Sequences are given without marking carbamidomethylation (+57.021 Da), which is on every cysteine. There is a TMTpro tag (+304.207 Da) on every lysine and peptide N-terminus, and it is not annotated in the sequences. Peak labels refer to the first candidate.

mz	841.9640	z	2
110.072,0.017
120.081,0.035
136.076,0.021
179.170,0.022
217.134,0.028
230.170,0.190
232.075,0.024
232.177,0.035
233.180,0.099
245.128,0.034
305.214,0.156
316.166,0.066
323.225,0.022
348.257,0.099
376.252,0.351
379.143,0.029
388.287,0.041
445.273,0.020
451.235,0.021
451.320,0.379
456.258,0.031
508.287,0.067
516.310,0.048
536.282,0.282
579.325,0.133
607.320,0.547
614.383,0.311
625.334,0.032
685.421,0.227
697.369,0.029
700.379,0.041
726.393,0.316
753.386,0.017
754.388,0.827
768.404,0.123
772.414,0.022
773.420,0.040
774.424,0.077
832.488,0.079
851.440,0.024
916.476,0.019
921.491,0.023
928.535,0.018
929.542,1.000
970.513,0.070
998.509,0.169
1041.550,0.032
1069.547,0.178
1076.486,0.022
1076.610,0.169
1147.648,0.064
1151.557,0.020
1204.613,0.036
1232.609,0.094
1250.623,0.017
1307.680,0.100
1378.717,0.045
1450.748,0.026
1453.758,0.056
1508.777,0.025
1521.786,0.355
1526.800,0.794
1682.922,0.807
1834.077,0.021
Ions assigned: {"y1 +K": 451.320, "y2 +Y": 614.383, "y3 +A": 685.421, "y4 +F": 832.488, "y5 +P": 929.542, "y6 +F": 1076.610, "y7 +A": 1147.648, "y8 +C": 1307.680, "b1 +A": 376.252, "b2 +C": 536.282, "b3 +A": 607.320, "b4 +F": 754.388, "b5 +P": 851.440, "b6 +F": 998.509, "b7 +A": 1069.547, "b8 +Y": 1232.609, "a1": 348.257, "a2": 508.287, "a3": 579.325, "a4": 726.393, "a6": 970.513, "a7": 1041.550, "a8": 1204.613, "precursor": 1682.922, "FP-CO internal": 217.134, "CA internal": 232.075, "FP internal": 245.128, "AFP internal": 316.166, "CAF internal": 379.143, "imm. F": 120.081, "imm. Y": 136.076, "intact tag": 305.214}
Peptide: ACAFPFAYK (99%)
PTMs: only the fixed ones | Calculated monoisotopic mass: 1681.9147 Da | Mass error: -0.8 ppm | Intensity explained: 74% | Precursor neutral mass: 1681.913 Da | Residues whose order the peaks leave open: none

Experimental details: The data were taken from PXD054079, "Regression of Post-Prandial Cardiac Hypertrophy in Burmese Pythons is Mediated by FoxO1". Species sampled: Python bivittatus. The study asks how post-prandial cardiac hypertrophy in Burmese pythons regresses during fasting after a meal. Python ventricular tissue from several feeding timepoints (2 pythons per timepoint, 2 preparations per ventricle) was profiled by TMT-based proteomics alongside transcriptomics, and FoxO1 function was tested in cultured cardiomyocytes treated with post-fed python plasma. Sample details: material: heart ventricle tissue; mixed: pooled feeding timepoints (TMT multiplex). Digest: trypsin. The data come from Q Exactive HF-X. The peak lists were processed by MaxQuant, which moves fragments of known charge to their 1+ m/z.